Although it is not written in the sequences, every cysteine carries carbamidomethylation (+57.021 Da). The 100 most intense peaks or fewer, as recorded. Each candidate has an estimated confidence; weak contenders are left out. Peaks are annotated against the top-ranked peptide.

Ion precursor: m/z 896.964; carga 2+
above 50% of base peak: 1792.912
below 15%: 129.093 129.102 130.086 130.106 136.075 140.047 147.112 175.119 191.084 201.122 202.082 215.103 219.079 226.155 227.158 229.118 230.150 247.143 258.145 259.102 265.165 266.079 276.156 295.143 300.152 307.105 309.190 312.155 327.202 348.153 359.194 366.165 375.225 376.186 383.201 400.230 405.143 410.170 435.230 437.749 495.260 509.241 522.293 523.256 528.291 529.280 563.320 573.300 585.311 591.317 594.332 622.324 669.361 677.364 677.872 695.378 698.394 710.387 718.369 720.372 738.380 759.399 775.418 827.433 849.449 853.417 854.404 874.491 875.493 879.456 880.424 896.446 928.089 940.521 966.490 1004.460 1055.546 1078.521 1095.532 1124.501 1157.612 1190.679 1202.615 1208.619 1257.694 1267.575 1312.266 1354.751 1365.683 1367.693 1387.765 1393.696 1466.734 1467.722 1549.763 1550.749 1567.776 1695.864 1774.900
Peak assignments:
- 175.119: y1
- 400.230: y4
- 528.291: y6
- 585.311: y7
- 698.394: y8
- 827.433: y9
- 940.521: y10
- 1055.546: y11
- 1202.615: y12
- 1365.683: y13
- 1466.734: y14
- 1567.776: y15
- 1695.864: y16
- 226.155: b2
- 327.202: b3
- 591.317: b5
- 738.380: b6
- 853.417: b7
- 966.490: b8
- 1095.532: b9
- 1208.619: b10
- 1393.696: b13
- 383.201: y4-NH3
- 1549.763: y15-H2O
- 1550.749: y15-NH3
- 309.190: b3-H2O
- 573.300: b5-H2O
- 720.372: b6-H2O
- 563.320: a5
- 710.387: a6
- 1792.912: precursor
- 348.153: int(TTY-H2O)
- 366.165: int(TTY)
- 376.186: int(FDI)
- 136.075: imm Y
- 227.158: b2 isotope
Plausible peptides:
* PKTTYFDIEIGGAPAGR - 99%
Mods: none
Intensity explained: 71%

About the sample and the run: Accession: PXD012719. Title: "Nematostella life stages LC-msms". In terms of species, the sample is from Nematostella vectensis. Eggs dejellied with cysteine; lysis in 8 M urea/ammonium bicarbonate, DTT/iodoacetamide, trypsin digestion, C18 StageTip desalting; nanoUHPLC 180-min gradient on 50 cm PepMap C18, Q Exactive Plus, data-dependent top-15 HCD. The protein sample was treated with trypsin for digestion. Fragment m/z values are singly charged equivalents where a charge could be assigned, and as recorded otherwise.